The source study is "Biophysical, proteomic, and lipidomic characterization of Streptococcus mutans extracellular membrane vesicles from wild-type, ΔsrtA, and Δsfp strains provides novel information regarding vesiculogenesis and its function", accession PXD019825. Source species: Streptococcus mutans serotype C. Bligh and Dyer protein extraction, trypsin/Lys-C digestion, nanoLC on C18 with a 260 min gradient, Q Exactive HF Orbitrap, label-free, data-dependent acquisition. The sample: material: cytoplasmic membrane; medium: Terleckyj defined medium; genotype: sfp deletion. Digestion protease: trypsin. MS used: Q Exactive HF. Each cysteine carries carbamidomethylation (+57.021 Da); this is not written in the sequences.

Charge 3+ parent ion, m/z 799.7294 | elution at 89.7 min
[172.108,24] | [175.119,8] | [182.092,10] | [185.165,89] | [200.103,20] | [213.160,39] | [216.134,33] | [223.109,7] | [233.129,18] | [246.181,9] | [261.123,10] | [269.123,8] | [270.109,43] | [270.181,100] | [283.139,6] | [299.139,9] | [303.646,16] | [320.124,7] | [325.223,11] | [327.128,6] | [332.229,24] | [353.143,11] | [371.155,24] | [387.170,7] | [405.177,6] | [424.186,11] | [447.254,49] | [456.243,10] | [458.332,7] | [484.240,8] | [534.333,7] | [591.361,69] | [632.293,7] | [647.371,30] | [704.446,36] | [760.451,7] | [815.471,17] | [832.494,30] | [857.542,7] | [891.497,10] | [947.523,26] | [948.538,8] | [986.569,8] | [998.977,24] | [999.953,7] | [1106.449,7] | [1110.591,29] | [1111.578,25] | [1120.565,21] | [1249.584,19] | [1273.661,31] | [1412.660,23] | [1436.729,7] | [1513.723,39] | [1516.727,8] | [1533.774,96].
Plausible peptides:
* VIGMPGDTITYENDMLSIN[Deamidated]GKK, confident, 99%
Theoretical neutral mass: 2396.1603 Da
Mass error: +2.5 ppm
Explained intensity: 43%
Bond coverage: 11 of 21
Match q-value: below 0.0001
Order taken from the database: V1-I2, P5-I9, Y11-E12, N13-D14, S17-I18, G20-K22
Assignments: y3 +GKK 332.229; y4 +N[Deamidated] 447.254; y6 +SI 647.371; y7 +L 760.451; y8 +M 891.497; y10 +ND 1120.565; y12 +YE 1412.660; y13 +T 1513.723; y18++ 998.977; b2 +VI 213.160; b3 +G 270.181; a2 185.165; int. PGD 270.109; int. PGDT 371.155; int. PGDTI 484.240